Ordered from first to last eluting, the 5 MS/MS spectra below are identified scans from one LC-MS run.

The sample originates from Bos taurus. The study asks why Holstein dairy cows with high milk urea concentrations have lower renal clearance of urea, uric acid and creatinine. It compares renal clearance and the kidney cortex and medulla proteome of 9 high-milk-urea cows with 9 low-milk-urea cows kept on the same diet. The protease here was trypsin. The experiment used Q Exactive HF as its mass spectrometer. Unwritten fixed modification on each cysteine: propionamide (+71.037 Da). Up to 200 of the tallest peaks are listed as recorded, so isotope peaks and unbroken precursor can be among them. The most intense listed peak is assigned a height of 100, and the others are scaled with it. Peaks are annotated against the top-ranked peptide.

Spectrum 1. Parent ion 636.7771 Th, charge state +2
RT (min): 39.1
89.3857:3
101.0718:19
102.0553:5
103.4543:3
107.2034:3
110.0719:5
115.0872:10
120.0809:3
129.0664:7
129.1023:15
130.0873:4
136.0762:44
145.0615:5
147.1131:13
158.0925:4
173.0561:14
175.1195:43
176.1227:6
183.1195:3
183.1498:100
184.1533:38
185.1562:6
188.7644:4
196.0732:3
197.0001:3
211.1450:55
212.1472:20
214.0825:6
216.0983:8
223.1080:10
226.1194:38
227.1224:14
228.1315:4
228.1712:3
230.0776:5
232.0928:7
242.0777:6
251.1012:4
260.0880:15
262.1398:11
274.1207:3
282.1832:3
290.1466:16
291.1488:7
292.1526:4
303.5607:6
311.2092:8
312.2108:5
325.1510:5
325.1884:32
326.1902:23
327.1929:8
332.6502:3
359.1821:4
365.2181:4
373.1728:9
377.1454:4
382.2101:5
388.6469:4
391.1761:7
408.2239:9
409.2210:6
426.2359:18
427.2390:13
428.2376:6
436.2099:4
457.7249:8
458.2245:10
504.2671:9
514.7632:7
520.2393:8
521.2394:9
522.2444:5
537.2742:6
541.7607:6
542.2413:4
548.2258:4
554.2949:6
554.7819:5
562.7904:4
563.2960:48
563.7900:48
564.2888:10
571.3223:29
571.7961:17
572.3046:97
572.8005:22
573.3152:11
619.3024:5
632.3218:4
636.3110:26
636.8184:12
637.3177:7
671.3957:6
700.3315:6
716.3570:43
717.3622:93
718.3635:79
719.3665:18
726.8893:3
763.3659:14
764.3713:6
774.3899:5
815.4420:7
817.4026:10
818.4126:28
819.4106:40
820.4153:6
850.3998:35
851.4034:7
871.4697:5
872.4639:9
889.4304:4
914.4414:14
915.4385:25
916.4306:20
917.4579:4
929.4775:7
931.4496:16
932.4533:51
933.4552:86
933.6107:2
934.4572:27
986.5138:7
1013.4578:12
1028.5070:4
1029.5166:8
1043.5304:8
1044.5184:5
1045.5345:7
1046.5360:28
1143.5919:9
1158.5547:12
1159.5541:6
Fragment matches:
- y1, 147.11
- y2, 262.14
- y4, 504.27
- y5, 632.32
- y6, 763.37
- y7, 850.40
- y8, 1013.46
- b2, 173.06
- b3, 260.09
- y1-H2O, 129.10
- y1-NH3, 130.09
- y3-H2O, 373.17
- y9-NH3^2, 542.24
- b3-H2O, 242.08
- a2, 145.06
- a3, 232.09
- Q immonium, 101.07
- E immonium, 102.06
- Y immonium, 136.08
- y6 iso1, 764.37
- y7 iso1, 851.40
Call: DGSYSMQIEDK
Certainty: 90%
Theoretical neutral mass: 1271.5340 Da
Precursor neutral mass: 1271.540 Da
Stretches of unproven order: D1-G2, I8-E9
Likely co-fragmented peptide: GAPLNTPVTEDR (2+, m/z 635.33): b2 129.07, y1 175.12, b3 226.12, y2 290.15, y4 520.24, b6 554.29, y5 619.30, y6 716.36, y7 817.40, y8 931.45

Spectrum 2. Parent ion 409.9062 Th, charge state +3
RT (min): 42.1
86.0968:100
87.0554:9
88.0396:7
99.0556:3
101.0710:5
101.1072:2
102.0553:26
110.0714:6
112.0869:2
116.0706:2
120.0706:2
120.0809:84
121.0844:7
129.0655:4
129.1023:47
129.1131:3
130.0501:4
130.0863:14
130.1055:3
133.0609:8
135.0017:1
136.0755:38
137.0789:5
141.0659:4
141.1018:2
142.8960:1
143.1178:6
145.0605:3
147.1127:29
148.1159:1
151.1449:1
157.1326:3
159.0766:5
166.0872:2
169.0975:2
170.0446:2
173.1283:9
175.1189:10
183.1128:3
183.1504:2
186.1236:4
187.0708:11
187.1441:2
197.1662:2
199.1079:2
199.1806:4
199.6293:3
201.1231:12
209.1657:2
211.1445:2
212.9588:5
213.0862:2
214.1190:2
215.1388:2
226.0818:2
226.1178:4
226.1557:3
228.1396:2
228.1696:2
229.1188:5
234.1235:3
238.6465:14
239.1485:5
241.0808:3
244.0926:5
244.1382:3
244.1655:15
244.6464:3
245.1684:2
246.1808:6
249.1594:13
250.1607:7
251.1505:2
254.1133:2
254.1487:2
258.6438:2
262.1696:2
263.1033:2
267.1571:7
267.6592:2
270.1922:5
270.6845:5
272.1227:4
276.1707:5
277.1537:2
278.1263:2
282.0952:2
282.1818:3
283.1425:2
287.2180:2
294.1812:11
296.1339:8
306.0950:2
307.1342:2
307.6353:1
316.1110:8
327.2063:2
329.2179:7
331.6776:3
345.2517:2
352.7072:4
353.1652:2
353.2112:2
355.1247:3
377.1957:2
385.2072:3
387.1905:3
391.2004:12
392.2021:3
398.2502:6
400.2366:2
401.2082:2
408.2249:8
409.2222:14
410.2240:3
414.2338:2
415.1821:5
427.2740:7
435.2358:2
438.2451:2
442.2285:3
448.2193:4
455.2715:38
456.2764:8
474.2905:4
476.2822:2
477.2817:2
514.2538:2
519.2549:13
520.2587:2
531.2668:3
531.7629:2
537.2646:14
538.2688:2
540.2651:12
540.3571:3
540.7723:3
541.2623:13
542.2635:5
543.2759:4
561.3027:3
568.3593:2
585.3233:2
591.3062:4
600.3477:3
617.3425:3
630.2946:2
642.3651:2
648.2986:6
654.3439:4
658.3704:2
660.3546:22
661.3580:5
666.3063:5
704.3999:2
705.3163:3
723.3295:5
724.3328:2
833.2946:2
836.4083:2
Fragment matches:
- y1, 147.11
- y2, 246.18
- y3, 345.25
- y3^2, 173.13
- y4, 474.29
- y6, 660.35
- b2, 270.19
- b3, 398.25
- b3^2, 199.63
- b4, 455.27
- b4^2, 228.14
- b5, 568.36
- y1-H2O, 129.10
- y1-NH3, 130.09
- y2-H2O, 228.17
- y5-H2O, 585.32
- b4-NH3, 438.25
- b5-NH3^2, 276.17
- a1, 129.11
- a4, 427.27
- a5, 540.36
- int GEE, 316.11
- int GEEV, 415.18
- L/I immonium, 86.10
- Q immonium, 101.07
- K immonium, 101.11
- E immonium, 102.06
- R-NH3 immonium, 112.09
- y1 iso1, 148.12
- b4 iso1, 456.28
- y6 iso1, 661.36
Call: RLQGIGEEVVK
Certainty: 99%
Theoretical neutral mass: 1226.6983 Da
Precursor neutral mass: 1226.697 Da
Stretches of unproven order: R1-L2, G6-E7

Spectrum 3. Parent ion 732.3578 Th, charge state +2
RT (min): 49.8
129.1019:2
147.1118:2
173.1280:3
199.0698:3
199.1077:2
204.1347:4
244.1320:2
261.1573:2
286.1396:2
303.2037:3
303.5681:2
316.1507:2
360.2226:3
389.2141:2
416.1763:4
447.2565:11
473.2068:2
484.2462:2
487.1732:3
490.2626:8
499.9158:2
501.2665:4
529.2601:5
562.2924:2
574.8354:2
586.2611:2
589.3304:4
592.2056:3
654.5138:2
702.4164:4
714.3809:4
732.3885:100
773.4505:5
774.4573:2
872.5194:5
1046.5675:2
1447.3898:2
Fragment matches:
- y1, 147.11
- y2, 261.16
- y4, 389.21
- y5, 490.26
- y6, 589.33
- y7, 702.42
- y8, 773.45
- y9, 872.52
- y10, 1046.57
- b5, 592.21
- y1-H2O, 129.10
- y2-NH3, 244.13
- b2-H2O, 199.07
- y8 iso1, 774.46
Call: [+42.0106]-SSSNCVALVTGANK
Certainty: 90%
Theoretical neutral mass: 1462.7086 Da
Precursor neutral mass: 1462.701 Da
Stretches of unproven order: S1-N4, G11-A12

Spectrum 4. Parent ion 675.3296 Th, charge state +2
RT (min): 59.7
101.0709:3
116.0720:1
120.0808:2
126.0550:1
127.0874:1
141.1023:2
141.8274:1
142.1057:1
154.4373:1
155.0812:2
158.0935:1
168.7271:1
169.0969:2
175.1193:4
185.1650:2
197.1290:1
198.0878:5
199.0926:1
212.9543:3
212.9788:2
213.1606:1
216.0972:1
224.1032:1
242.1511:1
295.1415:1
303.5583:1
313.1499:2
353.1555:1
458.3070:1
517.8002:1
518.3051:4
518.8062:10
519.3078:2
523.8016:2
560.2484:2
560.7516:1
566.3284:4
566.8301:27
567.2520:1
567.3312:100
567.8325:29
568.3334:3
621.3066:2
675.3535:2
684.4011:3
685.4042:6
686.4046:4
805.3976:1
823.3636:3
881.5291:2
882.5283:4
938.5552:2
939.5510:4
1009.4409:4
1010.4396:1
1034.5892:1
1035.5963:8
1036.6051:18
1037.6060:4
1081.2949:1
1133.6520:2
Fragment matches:
- y1, 175.12
- y5, 621.31
- y7, 823.36
- y8, 1009.44
- b2, 213.16
- y1-NH3, 158.09
- y9-H2O^2, 560.25
- a2, 185.17
- Q immonium, 101.07
- y9-H2O^2 iso1, 560.75
- y8 iso1, 1010.44
Call: VLQWSDSEMVR
Certainty: 90%
Theoretical neutral mass: 1348.6445 Da
Precursor neutral mass: 1348.645 Da
Stretches of unproven order: V1-L2, S5-D6, S7-V10
Likely co-fragmented peptide: GSAPPGPVPEGLIR (2+, m/z 673.87): b3 216.10, b4 313.15, y4 458.31, y6 684.40

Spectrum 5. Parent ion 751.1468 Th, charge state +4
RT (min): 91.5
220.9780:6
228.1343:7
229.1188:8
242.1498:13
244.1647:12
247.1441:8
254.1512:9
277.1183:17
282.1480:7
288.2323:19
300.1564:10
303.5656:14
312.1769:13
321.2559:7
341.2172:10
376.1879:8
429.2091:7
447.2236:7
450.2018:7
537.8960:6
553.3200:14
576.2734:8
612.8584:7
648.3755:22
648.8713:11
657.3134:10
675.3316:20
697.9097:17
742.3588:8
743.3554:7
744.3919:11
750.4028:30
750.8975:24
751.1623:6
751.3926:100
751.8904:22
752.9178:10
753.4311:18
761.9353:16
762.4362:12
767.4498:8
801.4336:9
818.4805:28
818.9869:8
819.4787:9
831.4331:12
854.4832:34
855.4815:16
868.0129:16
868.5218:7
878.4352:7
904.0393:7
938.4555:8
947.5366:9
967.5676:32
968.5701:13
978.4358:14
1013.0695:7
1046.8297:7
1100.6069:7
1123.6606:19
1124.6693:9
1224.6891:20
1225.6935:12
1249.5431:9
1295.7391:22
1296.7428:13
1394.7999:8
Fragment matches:
- y2, 312.18
- y4, 553.32
- y6, 767.45
- y7, 854.48
- y8, 967.57
- y10, 1123.66
- y11, 1224.69
- y11^2, 612.86
- y12, 1295.74
- y12^2, 648.38
- y13, 1394.80
- y13^2, 697.91
- y14^2, 761.94
- y15^2, 818.48
- y16^2, 868.01
- b3, 300.16
- b4, 447.22
- b5, 576.27
- b6, 675.33
- b9, 978.44
- y14-NH3^2, 753.43
- b3-H2O, 282.15
- b4-H2O, 429.21
- b12-H2O, 1249.54
- int QV, 228.13
- int EV, 229.12
- int LQ, 242.15
- int VF, 247.14
- int FE, 277.12
- int VLQ, 341.22
- int VFE, 376.19
- y12^2 iso1, 648.87
- y14^2 iso1, 762.44
- y15^2 iso1, 818.99
- y7 iso1, 855.48
- y16^2 iso1, 868.52
- y8 iso1, 968.57
- y10 iso1, 1124.67
- y11 iso1, 1225.69
- y12 iso1, 1296.74
Call: EAVFEVSDTMSAVLQVATGVISTLQIHR
Certainty: 99%
Theoretical neutral mass: 3000.5590 Da
Precursor neutral mass: 3000.558 Da
Stretches of unproven order: E1-V3, S7-T9, M10-A12, G19-V20, T23-L24, Q25-I26, H27-R28